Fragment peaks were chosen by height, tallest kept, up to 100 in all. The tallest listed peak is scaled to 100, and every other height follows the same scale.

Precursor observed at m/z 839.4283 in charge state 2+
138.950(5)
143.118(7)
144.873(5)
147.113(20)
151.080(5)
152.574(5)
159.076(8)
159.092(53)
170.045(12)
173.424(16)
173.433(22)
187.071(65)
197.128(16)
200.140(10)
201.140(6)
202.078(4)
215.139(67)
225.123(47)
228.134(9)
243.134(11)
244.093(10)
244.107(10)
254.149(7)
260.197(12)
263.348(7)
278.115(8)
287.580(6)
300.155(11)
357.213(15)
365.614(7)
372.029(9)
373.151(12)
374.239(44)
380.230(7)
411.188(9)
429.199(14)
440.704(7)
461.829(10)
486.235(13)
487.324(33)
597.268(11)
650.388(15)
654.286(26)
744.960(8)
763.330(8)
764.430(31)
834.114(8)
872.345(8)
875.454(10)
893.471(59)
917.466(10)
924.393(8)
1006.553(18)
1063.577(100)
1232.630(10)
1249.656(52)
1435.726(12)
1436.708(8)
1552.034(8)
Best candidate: ELGEWGIENYLNIK
How sure: 0.99
Molecular formula: C77H116N18O24
Monoisotopic mass: 1676.8410 Da
Explained intensity: 78%
Neutral mass: 1676.842 Da
Stretches of unproven order: E1-L2
Fragment matches:
m/z 147.113: y1+
m/z 260.197: y2+
m/z 374.239: y3+
m/z 487.324: y4+
m/z 650.388: y5+
m/z 764.430: y6+
m/z 893.471: y7+
m/z 1006.553: y8+
m/z 1063.577: y9+
m/z 1249.656: y10+
m/z 1435.726: y12+
m/z 243.134: b2+
m/z 300.155: b3+
m/z 429.199: b4+
m/z 357.213: y3-NH3+
m/z 875.454: y7-H2O+
m/z 1232.630: y10-NH3+
m/z 225.123: b2-H2O+
m/z 411.188: b4-H2O+
m/z 597.268: b5-H2O+
m/z 654.286: b6-H2O+
m/z 215.139: a2+
m/z 159.076: int GE-CO
m/z 187.071: int GE
m/z 200.140: int LN-CO
m/z 228.134: int LN
m/z 244.093: int EN
m/z 244.107: int WG
m/z 278.115: int NY
m/z 373.151: int GEW
m/z 486.235: int LGEW
m/z 159.092: immonium W

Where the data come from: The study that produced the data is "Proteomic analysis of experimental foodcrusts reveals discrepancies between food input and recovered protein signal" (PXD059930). Protease for the digest: trypsin. Fragmentation by HCD; spectra measured on Orbitrap Fusion.